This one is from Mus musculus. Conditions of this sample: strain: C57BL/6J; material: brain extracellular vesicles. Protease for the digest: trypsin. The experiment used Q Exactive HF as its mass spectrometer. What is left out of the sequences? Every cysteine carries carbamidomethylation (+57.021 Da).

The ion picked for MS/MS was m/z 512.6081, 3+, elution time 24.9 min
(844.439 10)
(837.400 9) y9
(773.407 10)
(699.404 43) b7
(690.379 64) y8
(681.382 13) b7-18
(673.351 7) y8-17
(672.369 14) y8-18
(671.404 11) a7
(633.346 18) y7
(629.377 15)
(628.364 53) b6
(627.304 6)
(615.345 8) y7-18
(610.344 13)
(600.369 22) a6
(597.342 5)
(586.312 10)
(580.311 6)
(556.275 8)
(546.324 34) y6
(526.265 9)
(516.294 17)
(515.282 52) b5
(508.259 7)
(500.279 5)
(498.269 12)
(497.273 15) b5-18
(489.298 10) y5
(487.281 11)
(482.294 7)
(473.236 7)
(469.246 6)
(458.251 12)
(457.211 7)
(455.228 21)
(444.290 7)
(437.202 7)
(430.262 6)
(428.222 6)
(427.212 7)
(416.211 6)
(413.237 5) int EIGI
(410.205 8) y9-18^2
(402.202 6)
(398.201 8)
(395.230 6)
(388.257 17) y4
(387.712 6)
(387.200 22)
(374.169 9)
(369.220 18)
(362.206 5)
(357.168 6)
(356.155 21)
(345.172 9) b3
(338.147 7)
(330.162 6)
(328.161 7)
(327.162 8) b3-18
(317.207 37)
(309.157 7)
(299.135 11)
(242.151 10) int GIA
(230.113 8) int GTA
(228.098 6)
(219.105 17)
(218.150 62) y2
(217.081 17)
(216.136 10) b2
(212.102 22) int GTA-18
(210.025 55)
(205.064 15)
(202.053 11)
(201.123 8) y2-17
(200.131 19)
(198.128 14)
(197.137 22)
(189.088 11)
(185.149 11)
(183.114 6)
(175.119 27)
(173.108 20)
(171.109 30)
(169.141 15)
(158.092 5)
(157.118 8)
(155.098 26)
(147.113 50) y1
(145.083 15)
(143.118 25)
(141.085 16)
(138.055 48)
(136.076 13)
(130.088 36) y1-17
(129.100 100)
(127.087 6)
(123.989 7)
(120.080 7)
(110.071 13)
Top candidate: KSEIGIAM(ox)GSGTAVAK [very strong, 99%]
Mods: oxidation on M8; Bonds covered: 12 of 15; Residues whose order the peaks leave open: K1-S2, I4-G5, A13-V14